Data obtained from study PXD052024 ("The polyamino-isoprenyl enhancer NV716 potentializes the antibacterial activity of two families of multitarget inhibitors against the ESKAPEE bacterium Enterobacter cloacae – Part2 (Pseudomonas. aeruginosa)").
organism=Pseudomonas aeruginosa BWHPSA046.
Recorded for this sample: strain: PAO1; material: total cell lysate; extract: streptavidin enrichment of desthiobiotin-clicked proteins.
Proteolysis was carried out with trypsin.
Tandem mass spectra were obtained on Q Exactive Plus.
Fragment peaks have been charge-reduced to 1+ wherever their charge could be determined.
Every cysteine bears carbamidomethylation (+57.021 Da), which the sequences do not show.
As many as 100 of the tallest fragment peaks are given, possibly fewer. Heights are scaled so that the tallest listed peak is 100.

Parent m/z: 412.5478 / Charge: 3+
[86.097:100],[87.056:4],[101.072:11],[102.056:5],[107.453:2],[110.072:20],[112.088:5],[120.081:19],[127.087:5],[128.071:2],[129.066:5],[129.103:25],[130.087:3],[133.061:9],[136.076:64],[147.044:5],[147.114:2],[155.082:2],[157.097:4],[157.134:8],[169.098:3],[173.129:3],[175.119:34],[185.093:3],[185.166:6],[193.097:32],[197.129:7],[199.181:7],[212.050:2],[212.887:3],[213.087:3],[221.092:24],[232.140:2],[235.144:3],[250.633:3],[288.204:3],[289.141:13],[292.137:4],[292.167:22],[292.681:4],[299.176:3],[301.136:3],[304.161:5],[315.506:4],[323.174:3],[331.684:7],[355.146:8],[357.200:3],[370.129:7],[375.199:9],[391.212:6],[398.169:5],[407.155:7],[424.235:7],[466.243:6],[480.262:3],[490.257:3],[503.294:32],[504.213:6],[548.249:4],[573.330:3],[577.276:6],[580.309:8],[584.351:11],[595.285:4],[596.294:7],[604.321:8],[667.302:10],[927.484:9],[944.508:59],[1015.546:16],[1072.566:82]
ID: YGAPSRPQGFR
Confidence: 99%
Mods: none
Formula: C55H82N18O15
Calculated mass: 1234.6207 Da
Precursor error: +0.7 ppm
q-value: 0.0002
Fragment matches:
| m/z | ion |
|---|---|
| 175.119 | y1+ +R |
| 604.321 | y5+ |
| 424.235 | y7++ +SR |
| 944.508 | y8+ +P |
| 315.506 | y8+++ |
| 1015.546 | y9+ +A |
| 1072.566 | y10+ +G |
| 221.092 | b2+ +YG |
| 927.484 | y8-NH3+ |
| 193.097 | a2+ |
| 129.066 | int. GA |
| 157.097 | int. PS-CO |
| 169.098 | int. AP |
| 185.093 | int. PS |
| 101.072 | Imm-Q |
| 112.088 | Imm-R-NH3 |
| 120.081 | Imm-F |
| 136.076 | Imm-Y |